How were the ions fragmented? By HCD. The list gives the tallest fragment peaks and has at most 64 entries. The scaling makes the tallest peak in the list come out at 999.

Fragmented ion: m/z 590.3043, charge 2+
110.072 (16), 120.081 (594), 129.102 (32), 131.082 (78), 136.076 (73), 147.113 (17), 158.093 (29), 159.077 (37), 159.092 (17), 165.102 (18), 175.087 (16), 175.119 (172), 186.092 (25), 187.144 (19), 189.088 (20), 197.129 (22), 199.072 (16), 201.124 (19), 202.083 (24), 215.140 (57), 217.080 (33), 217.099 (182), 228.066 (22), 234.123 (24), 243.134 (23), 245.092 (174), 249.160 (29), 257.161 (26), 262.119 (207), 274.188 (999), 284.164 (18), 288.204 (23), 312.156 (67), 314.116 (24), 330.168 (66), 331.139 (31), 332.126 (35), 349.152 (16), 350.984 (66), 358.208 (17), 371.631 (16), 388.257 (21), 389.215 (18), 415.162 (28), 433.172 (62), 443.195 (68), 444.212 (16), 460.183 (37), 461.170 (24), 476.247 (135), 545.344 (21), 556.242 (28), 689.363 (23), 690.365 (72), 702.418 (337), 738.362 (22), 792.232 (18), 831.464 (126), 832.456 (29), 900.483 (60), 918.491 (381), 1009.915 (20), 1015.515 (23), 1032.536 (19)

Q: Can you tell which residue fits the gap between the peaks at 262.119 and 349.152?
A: A residue mass of 87.032, that of serine (S), matches the observed gap of 87.033.

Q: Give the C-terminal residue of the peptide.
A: It is arginine (R).

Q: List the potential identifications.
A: FNSELLSDVR [firm, 99%]

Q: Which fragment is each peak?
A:
Imm-F	120.08
y1-NH3+	158.09
y1+	175.12
internal LS	201.12
internal NS	202.08
internal EL-CO	215.14
a2+	234.12
internal EL	243.13
b2-NH3+	245.09
y2-NH3+	257.16
b2+	262.12
y2+	274.19
internal SEL-H2O	312.16
internal SEL	330.17
b3-H2O+	331.14
b3-NH3+	332.13
b3+	349.15
y3+	389.22
internal NSEL	444.21
b4-H2O+	460.18
b4-NH3+	461.17
y4+	476.25
y6+	702.42
y7+	831.46
y8-H2O+	900.48
y8+	918.49
y9-NH3+	1015.52
y9+	1032.54

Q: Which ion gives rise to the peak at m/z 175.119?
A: What appears at m/z 175.119 is y1+, namely the last residue (R), charge 1+.

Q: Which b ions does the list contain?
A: b2 and b3.

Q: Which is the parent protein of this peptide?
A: BTB/POZ domain-containing protein 1 (BTBD1, Q9H0C5), residues 63 to 72.

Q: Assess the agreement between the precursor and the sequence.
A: The calculated m/z equals 590.3039; accordingly, the error equals +0.8 ppm.